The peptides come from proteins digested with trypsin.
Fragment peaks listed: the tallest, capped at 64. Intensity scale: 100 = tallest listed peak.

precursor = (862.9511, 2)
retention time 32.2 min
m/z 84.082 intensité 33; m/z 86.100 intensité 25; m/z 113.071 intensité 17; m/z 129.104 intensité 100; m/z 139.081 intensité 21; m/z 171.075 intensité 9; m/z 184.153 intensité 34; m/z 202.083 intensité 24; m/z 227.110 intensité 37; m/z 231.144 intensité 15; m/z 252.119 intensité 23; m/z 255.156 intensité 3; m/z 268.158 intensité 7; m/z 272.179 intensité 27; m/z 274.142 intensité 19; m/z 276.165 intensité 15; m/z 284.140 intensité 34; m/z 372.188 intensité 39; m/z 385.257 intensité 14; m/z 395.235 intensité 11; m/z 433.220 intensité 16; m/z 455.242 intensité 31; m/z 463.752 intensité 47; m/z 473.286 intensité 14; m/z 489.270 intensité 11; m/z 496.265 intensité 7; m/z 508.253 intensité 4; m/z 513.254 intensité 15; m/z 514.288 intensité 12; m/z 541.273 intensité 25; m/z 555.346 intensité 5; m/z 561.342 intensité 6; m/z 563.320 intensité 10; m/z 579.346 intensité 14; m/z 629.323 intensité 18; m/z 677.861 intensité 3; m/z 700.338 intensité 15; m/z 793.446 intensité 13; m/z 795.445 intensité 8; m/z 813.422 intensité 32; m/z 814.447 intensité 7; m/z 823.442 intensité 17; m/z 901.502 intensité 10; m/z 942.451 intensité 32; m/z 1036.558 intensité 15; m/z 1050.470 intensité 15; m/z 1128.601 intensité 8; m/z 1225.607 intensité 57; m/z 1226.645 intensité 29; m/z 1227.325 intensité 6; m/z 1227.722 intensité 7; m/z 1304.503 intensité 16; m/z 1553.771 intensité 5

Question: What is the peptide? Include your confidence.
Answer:
* [Gln->pyro-Glu]-QIFKPWEIADELPR - 99%

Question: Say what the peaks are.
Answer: 272.179: y2, 385.257: y3, 514.288: y4, 629.323: y5, 700.338: y6, 813.422: y7, 942.451: y8, 1128.601: y9, 1225.607: y10, 372.188: b3, 513.254: b8^2, 496.265: y4-H2O, 795.445: y7-H2O, 579.346: b5-H2O, 541.273: internal KPWE, 84.082: imm. K-NH3